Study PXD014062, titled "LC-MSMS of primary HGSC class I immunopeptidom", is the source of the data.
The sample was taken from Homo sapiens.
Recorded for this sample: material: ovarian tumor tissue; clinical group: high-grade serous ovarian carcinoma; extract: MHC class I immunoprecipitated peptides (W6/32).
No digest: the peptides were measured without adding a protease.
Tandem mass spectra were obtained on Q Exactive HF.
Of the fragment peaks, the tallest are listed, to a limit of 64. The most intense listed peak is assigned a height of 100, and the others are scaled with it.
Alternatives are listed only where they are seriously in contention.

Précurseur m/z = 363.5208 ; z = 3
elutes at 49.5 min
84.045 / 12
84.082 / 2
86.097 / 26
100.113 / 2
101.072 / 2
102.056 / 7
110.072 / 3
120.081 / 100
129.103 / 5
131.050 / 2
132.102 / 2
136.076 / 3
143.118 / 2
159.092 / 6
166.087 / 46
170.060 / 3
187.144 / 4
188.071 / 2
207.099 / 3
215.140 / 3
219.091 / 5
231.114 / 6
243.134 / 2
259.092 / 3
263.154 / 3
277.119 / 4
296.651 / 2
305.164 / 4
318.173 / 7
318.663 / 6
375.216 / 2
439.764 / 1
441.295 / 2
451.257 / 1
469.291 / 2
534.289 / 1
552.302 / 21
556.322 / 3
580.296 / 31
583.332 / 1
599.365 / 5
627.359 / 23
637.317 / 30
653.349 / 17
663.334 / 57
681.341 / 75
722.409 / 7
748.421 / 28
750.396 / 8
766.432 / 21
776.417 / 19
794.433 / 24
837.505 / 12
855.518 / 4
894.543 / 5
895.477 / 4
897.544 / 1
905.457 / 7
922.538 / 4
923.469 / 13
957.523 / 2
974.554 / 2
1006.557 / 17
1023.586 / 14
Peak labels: 166.09 = y1+ +F; 580.30 = b5+; 681.34 = b6+ +T; 794.43 = b7+ +L; 923.47 = b8+ +E; 277.12 = y2-H2O+; 663.33 = b6-H2O+; 776.42 = b7-H2O+; 905.46 = b8-H2O+; 552.30 = a5+; 653.35 = a6+; 766.43 = a7+; 895.48 = a8+; 187.14 = int. TL-CO; 215.14 = int. TL; 243.13 = int. LE; 84.05 = immonium E-H2O; 86.10 = immonium L/I; 101.07 = immonium Q; 102.06 = immonium E; 110.07 = immonium H; 120.08 = immonium F
Peptide call: AQRSHTLEF
Conf.: 0.95
PTMs: none
Error: -0.4 ppm
Share of listed intensity explained: 67%
Bonds covered: 4 of 8
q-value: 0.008
Source protein: Protein LRATD2 (LRATD2, Q96KN1)
Organism: Homo sapiens
Residues the ladder does not order: A1-H5